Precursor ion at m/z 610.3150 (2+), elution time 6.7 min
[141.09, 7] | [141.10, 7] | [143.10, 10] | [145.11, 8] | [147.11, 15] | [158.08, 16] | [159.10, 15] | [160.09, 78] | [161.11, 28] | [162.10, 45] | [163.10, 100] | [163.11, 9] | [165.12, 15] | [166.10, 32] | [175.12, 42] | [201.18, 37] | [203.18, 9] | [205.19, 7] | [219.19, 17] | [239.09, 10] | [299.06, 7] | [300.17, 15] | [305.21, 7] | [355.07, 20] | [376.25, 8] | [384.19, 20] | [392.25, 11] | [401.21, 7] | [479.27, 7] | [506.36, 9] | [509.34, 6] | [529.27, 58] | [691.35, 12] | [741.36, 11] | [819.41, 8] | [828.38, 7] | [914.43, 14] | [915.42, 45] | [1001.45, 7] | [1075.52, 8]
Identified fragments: 175.12 -> y1; 305.21 -> whole tag; 384.19 -> y3-NH3; 392.25 -> b1; 401.21 -> y3; 479.27 -> b2; 529.27 -> y5; 691.35 -> b4; 741.36 -> y7; 819.41 -> b6; 828.38 -> y8
ID: [iTRAQ8plex]-SSPDGAPER
Reliability: very high
PTMs: an iTRAQ 8-plex tag on the N-terminus
Elemental formula: C43[13C]7H82N15[15N]O19
Precursor mass error: +0.6 ppm
Explained intensity: 24%
Bond coverage: 5 of 8
Observed mass: 1218.615 Da
Stretches of unproven order: P3-D4, G5-A6, P7-E8

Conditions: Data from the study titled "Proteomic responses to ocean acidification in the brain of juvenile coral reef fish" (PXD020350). Sample origin: Acanthochromis polyacanthus. Whole brain proteins from AllPrep flow-through, acetone precipitated, urea lysis, trypsin digestion, Sep-Pak desalting, iTRAQ 8-plex labelling of pooled samples, SCX fractionation into 15 fractions, nanoLC-MS/MS on Q Exactive HF, positive mode, top-10 HCD, three technical replicates. The proteins underwent trypsin digestion. These spectra were measured on Q Exactive HF.